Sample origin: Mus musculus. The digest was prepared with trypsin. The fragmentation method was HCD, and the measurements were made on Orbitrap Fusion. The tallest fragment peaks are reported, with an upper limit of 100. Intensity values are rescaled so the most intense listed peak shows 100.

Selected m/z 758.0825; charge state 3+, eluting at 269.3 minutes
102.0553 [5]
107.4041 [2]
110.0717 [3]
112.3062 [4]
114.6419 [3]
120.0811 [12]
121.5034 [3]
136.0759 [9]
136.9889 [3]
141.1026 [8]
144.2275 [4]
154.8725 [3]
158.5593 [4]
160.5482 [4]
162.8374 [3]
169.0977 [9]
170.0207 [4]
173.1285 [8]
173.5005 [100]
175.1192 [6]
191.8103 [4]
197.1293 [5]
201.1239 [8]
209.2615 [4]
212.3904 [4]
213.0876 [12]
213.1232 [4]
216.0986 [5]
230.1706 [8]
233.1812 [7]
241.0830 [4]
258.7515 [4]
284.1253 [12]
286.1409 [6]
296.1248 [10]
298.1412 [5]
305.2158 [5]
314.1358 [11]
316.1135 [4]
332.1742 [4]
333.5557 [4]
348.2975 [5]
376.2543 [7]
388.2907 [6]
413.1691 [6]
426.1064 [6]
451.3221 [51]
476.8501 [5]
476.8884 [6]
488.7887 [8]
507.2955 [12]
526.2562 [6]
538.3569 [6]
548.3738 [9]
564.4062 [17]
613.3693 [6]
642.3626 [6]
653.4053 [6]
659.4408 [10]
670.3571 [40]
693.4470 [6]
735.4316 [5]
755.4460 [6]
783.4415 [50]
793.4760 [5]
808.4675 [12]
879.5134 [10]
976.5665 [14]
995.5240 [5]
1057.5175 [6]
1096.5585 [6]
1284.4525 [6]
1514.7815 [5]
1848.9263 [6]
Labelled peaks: y1 +K[TMTpro] at 451.32 | y2 +L at 564.41 | y3 +Q[Deamidated] at 693.45 | y4 +D at 808.47 | y5 +A at 879.51 | y6 +P at 976.57 | y6²⁺ at 488.79 | b1 +[TMTpro]-A at 376.25 | b2 +M at 507.30 | b3 +Y at 670.36 | b4 +L at 783.44 | b6 +PD at 995.52 | b7 +T at 1096.56 | a3 at 642.36 | a4 at 755.45 | int. PAD at 284.13 | int. PDT-H2O at 296.12 | int. PDT at 314.14 | int. ADQ[Deamidated] at 316.11 | int. PADQ[Deamidated] at 413.17 | int. PADQ[Deamidated]L at 526.26 | imm Y at 136.08 | whole tag at 305.22
First choice: [TMTpro]-AMYLPDTLSPADQ[Deamidated]LK[TMTpro] (confidence 0.99)
Monoisotopic mass: 2271.2318 Da | Mass error: -2.7 ppm | Intensity explained: 46% | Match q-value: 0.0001 | Protein match: Mitochondrial proton/calcium exchanger protein (Letm1, Q9Z2I0) | Protein positions: 419-433 | Species: Mus musculus